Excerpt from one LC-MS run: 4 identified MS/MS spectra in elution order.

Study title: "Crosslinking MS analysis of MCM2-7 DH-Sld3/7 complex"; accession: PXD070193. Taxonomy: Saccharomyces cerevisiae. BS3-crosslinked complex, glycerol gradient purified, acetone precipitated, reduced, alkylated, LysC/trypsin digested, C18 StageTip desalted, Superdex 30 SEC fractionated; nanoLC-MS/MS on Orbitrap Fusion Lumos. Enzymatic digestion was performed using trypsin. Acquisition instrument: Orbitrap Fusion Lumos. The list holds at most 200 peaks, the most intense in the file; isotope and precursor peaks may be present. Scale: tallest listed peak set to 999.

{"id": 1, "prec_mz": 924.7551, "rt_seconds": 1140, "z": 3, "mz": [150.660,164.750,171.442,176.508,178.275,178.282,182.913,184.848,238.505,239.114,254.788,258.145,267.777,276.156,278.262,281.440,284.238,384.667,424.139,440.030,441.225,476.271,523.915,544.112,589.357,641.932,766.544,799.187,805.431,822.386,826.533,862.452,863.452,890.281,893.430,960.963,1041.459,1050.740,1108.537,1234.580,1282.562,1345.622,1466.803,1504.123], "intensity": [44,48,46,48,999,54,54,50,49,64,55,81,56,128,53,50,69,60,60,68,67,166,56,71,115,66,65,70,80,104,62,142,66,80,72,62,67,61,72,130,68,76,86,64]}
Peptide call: NIHTGNANAM(+15.99)QNQQEENGSEISIEK (prob. 0.90)
PTMs: oxidation on M10
Chemical formula: C110H178N36O46S
Theoretical neutral mass: 2771.2417 Da
Matched intensity: 30%
Backbone bonds with an ion: 9 of 24
Peaks accounted for: 476.271 = y4, 862.452 = y8, 1234.580 = y11, 276.156 = y2, 589.357 = y5, 822.386 = b8, 258.145 = y2-H2O, 805.431 = y7, 1345.622 = y12-NH3, 893.430 = b9, 1282.562 = b12, 863.452 = y8+i

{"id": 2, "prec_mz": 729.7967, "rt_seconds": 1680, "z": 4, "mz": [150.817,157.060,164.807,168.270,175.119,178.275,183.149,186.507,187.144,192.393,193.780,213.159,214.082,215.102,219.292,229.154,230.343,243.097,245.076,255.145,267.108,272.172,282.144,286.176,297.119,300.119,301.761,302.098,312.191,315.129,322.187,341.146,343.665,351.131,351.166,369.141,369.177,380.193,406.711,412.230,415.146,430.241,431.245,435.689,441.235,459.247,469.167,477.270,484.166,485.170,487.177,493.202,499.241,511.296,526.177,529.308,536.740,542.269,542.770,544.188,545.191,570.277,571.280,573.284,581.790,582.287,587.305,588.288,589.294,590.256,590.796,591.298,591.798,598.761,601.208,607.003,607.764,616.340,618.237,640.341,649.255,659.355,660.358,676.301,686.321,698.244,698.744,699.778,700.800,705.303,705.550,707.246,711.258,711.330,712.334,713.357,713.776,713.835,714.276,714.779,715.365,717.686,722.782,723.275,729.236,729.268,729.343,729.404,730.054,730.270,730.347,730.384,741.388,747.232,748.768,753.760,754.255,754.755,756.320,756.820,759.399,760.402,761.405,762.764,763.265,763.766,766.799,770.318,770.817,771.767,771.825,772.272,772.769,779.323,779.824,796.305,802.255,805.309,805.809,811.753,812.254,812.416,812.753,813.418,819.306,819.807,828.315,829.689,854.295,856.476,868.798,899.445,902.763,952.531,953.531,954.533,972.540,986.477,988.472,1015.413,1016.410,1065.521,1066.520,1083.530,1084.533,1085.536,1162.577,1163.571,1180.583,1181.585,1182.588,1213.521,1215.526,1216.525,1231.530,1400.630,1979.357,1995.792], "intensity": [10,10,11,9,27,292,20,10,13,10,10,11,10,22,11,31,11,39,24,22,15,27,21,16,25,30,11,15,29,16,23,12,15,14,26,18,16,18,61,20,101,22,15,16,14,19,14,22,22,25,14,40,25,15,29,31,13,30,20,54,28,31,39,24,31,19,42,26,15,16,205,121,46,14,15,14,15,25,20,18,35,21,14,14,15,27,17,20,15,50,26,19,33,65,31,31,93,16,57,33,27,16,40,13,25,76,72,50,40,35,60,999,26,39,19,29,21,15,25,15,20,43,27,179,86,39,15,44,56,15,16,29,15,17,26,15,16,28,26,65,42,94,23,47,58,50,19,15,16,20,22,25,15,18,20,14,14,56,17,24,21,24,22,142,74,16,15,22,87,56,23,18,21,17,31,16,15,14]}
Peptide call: RREEDDS(+79.97)DS(+79.97)ENELPPSSPQQHFR as its M+1 isotope (prob. 0.99)
PTMs: phosphorylation on S7 and phosphorylation on S9
Chemical formula: C112H173N37O51P2
Theoretical neutral mass: 2914.1556 Da
Matched intensity: 33%
Backbone bonds with an ion: 13 of 22
Peaks accounted for: 590.796 = y10²⁺, 762.764 = b12-H3PO4²⁺, 1083.530 = y9, 591.298 = y10²⁺+i, 812.416 = y6, 1180.583 = y10, 763.265 = b12-H3PO4²⁺+i, 1084.533 = y9+i, 811.753 = b12²⁺, 406.711 = y6²⁺, 819.306 = b13-H3PO4²⁺, 986.477 = y8, 1181.585 = y10+i, 819.807 = b13-H3PO4²⁺+i, 813.418 = y6+i, 591.798 = y10²⁺+2i, 812.254 = b12²⁺+i, 587.305 = y4, 493.202 = b8-H3PO4²⁺, 747.232 = b11²⁺, 763.766 = b12-H3PO4²⁺+2i, 571.280 = y4-NH3+i, 570.277 = y4-NH3, 581.790 = y10-H2O²⁺, 542.269 = y9²⁺, 175.119 = y1, 715.365 = y5, 698.244 = b11-H3PO4²⁺, 899.445 = y7, 1065.521 = y9-H2O, 812.753 = b12²⁺+2i, 322.187 = y2, 1182.588 = y10+2i, 1163.571 = y10-H2O+i, 1066.520 = y9-H2O+i, 282.144 = int(PPS), 542.770 = y9²⁺+i, 582.287 = y10-H2O²⁺+i, 459.247 = y3, 698.744 = b11-H3PO4²⁺+i, 435.689 = b7-H3PO4²⁺, 1085.536 = y9+2i, 369.177 = int(PPSS), 1162.577 = y10-H2O, 343.665 = b5²⁺, 686.321 = b5, 441.235 = y3-H2O

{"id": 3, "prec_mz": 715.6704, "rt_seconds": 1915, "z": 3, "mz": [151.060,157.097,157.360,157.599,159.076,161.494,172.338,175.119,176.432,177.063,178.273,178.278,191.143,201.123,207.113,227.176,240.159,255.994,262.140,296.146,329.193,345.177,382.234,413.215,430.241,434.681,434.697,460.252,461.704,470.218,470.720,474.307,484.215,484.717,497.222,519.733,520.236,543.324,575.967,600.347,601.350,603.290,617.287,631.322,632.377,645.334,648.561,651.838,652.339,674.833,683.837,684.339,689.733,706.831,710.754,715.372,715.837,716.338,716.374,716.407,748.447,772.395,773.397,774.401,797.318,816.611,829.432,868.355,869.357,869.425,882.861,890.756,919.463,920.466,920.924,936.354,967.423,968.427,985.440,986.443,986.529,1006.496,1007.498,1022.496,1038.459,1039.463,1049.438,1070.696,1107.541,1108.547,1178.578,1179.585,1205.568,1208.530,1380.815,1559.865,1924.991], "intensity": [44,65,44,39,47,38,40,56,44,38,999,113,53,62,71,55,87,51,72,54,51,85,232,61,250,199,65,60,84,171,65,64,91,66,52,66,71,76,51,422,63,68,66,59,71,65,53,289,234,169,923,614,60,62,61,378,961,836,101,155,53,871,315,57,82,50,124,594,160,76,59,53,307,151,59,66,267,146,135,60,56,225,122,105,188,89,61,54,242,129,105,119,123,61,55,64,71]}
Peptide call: ASGAHQSNDVATSFGN(+0.98)GLGPTR (prob. 0.98)
PTMs: deamidation on N16
Chemical formula: C88H137N29O34
Theoretical neutral mass: 2143.9883 Da
Matched intensity: 38%
Backbone bonds with an ion: 11 of 21
Peaks accounted for: 772.395 = y8, 868.355 = b9, 600.347 = y6, 773.397 = y8+i, 919.463 = y9, 967.423 = b10, 430.241 = y4, 1107.541 = y11, 1006.496 = y10, 434.681 = b9²⁺, 1038.459 = b11, 869.357 = b9+i, 920.466 = y9+i, 968.427 = b10+i, 1108.547 = y11+i, 1007.498 = y10+i, 1179.585 = y12+i, 1178.578 = y12, 484.215 = b10²⁺, 1039.463 = b11+i, 543.324 = y5, 207.113 = y4-NH3²⁺, 520.236 = b11²⁺+i, 519.733 = b11²⁺, 484.717 = b10²⁺+i, 601.350 = y6+i, 413.215 = y4-NH3, 1208.530 = b13-H2O, 920.924 = y18-H2O²⁺, 774.401 = y8+2i, 175.119 = y1, 159.076 = b2

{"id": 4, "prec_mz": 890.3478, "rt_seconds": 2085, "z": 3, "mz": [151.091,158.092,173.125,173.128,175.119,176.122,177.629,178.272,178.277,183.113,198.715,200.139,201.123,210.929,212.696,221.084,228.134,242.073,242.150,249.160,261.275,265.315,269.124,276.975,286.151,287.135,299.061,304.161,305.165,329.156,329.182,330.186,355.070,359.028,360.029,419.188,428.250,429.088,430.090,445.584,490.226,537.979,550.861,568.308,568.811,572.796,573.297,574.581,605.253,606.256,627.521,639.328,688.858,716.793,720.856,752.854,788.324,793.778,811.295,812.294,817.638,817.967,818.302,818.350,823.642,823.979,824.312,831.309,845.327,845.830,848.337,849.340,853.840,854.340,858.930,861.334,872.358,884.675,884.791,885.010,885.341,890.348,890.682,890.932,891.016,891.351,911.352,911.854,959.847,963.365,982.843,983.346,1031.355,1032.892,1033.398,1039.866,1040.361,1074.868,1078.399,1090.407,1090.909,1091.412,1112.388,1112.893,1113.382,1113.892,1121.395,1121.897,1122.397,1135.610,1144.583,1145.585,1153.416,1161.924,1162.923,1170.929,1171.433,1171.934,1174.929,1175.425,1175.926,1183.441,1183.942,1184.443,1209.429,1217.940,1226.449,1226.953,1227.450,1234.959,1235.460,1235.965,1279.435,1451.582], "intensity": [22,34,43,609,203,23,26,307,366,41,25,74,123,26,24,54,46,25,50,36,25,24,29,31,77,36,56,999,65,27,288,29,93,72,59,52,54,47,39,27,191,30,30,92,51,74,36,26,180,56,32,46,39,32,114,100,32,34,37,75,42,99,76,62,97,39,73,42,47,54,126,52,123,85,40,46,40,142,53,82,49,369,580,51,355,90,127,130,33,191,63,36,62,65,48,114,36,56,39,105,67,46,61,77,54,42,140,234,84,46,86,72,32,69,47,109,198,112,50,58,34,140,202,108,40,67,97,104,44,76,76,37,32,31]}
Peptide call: SIQVYNSNNAANYNDDQDDADER with a calcium ion in place of two protons (+37.947 Da) (unlocalised) (prob. 0.90)
Peaks accounted for: 304.161 = y2, 173.128 = a2, 890.682 = prec³⁺+i, 890.348 = prec³⁺, 891.016 = prec³⁺+2i, 329.182 = b3, 1121.897 = y19²⁺+i, 175.119 = y1, 1171.433 = y20²⁺+i, 490.226 = y4, 963.365 = y8, 605.253 = y5, 884.675 = prec-NH3³⁺, 1121.395 = y19²⁺, 848.337 = y7, 201.123 = b2, 1039.866 = y18²⁺, 1171.934 = y20²⁺+2i, 1170.929 = y20²⁺, 1226.953 = y21-NH3²⁺+i, 1226.449 = y21-NH3²⁺, 823.642 = y21³⁺, 891.351 = prec³⁺+3i, 1122.397 = y19²⁺+2i, 885.010 = prec-NH3³⁺+i, 1112.893 = y19-H2O²⁺+i, 286.151 = y2-H2O, 1235.460 = y21²⁺+i, 1234.959 = y21²⁺, 200.139 = int(QV-CO), 824.312 = y21³⁺+2i, 1161.924 = y20-H2O²⁺, 305.165 = y2+i, 982.843 = y17²⁺, 1031.355 = y18-NH3²⁺, 1112.388 = y19-H2O²⁺, 606.256 = y5+i, 428.250 = b4, 419.188 = y3, 849.340 = y7+i, 242.150 = int(IQ), 885.341 = prec-NH3³⁺+2i, 228.134 = int(QV), 861.334 = y22³⁺, 1227.450 = y21-NH3²⁺+2i, 831.309 = y7-NH3, 183.113 = b2-H2O, 823.979 = y21³⁺+i, 1235.965 = y21²⁺+2i, 983.346 = y17²⁺+i, 1040.361 = y18²⁺+i, 287.135 = y2-NH3, 158.092 = y1-NH3, 330.186 = b3+i, 176.122 = y1+i